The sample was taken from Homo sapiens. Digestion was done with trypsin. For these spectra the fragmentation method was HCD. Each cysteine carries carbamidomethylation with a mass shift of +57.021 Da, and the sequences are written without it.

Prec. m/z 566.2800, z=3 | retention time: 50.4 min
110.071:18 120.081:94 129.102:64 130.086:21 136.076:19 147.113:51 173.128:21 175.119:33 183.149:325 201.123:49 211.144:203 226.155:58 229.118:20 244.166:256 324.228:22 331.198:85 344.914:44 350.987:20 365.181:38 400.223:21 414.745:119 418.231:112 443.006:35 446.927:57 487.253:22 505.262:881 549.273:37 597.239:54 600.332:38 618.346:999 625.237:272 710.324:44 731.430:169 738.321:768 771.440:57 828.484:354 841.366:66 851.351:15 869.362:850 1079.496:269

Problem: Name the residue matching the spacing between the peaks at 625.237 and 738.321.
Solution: Taking the difference yields 113.084, in agreement with leucine or isoleucine (L/I), residue mass 113.084.

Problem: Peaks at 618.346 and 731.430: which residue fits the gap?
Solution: The difference is 113.084, which corresponds to leucine or isoleucine (L/I), residue mass 113.084.

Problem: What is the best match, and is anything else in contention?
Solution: (-17.03)-QFNDHLMPLISSSPK
Certainty: 90%

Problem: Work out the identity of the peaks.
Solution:
  110.07 immonium H
  120.08 immonium F
  129.10 y1-H2O
  130.09 y1-NH3
  147.11 y1
  173.13 internal IS-CO
  183.15 internal PL-CO
  201.12 internal IS
  211.14 internal PL
  226.16 y2-H2O
  244.17 y2
  324.23 internal PLI
  331.20 y3
  400.22 y4-H2O
  414.75 y8++
  418.23 y4
  487.25 y5-H2O
  505.26 y5
  597.24 a5
  600.33 y6-H2O
  618.35 y6
  625.24 b5
  710.32 a6
  731.43 y7
  738.32 b6
  828.48 y8
  841.37 a7
  851.35 b7-H2O
  869.36 b7
  1079.50 b9